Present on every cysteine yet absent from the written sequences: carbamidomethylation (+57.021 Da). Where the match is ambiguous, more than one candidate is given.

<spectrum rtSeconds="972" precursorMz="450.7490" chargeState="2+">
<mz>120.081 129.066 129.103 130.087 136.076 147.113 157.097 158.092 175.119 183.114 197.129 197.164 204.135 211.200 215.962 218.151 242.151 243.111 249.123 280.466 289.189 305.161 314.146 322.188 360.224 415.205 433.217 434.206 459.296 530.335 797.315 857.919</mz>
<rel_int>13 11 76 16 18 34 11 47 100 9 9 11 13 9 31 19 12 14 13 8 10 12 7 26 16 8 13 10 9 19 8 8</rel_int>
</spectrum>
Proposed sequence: GANQAVAAAK
ID confidence: very strong, 99%
Mods: none
Elemental formula: C37H65N13O13
Theoretical neutral mass: 899.4825 Da
Mass error: +1.1 ppm
Explained intensity: 39%
Source protein: Deoxyribokinase (deoK, B4F2S6)
Species: Proteus mirabilis
Precursor neutral mass: 899.483 Da
Residues the ladder does not order: G1-A2
Identified fragments: 129.066: b2 | 129.103: y1-H2O | 130.087: y1-NH3 | 147.113: y1 | 218.151: y2 | 242.151: int(AVA) | 243.111: b3 | 289.189: y3 | 314.146: int(ANQ) | 360.224: y4 | 459.296: y5 | 530.335: y6

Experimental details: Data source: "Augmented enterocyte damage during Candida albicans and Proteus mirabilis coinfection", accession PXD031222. The study's record names Candida albicans and Proteus mirabilis HI4320. The sample: strain: HI4320; medium: KBM cell culture medium; treatment: none (unconditioned medium); time: 5 h. The proteins underwent trypsin digestion. What were the spectra measured on? Q Exactive HF.